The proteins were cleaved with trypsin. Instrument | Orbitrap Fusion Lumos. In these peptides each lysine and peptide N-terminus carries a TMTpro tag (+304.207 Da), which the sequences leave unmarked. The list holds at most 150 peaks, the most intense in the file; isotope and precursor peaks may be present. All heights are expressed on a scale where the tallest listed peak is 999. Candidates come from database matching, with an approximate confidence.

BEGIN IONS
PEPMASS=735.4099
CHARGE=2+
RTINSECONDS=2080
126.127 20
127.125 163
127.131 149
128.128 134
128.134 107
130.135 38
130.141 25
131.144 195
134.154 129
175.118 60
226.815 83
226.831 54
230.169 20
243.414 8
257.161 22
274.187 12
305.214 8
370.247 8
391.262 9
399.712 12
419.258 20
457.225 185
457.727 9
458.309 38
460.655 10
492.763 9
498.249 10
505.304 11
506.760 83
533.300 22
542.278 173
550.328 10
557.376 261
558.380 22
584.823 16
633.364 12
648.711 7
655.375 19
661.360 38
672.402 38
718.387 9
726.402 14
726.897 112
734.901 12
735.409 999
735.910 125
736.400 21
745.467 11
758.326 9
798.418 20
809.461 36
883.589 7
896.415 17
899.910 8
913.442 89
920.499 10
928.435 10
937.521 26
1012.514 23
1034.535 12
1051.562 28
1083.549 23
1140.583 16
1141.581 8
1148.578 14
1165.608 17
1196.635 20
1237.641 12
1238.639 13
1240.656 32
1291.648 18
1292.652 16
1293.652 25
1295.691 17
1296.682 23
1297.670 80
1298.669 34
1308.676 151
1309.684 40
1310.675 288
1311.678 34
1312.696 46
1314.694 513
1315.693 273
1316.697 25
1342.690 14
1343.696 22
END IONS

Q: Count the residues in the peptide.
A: 10 residues long.

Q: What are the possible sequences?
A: NNQHDVAIVR
How sure: 99%

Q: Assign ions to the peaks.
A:
- 126.127: reporter
- 127.125: reporter
- 127.131: reporter
- 128.128: reporter
- 128.134: reporter
- 130.135: reporter
- 130.141: reporter
- 131.144: reporter
- 134.154: reporter
- 175.118: y1
- 257.161: y2-NH3
- 274.187: y2
- 305.214: intact tag
- 370.247: y3-NH3
- 391.262: a1
- 419.258: b1
- 457.225: b5^2+
- 457.727: b5^2+ 13C
- 458.309: y4
- 498.249: b6-NH3^2+
- 505.304: a2
- 506.760: b6^2+
- 533.300: b2
- 542.278: b7^2+
- 557.376: y5
- 558.380: y5 13C
- 633.364: a3
- 655.375: y6-NH3
- 661.360: b3
- 672.402: y6
- 726.402: parent-H2O^2+
- 726.897: parent-NH3^2+
- 735.409: parent^2+
- 735.910: parent^2+ 13C
- 798.418: b4
- 809.461: y7
- 896.415: b5-NH3
- 913.442: b5
- 920.499: y8-NH3
- 937.521: y8
- 1012.514: b6
- 1034.535: y9-NH3
- 1051.562: y9
- 1083.549: b7
- 1196.635: b8
- 1295.691: b9

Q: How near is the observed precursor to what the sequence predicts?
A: The error is -1.3 ppm, given a calculated m/z of 735.4108.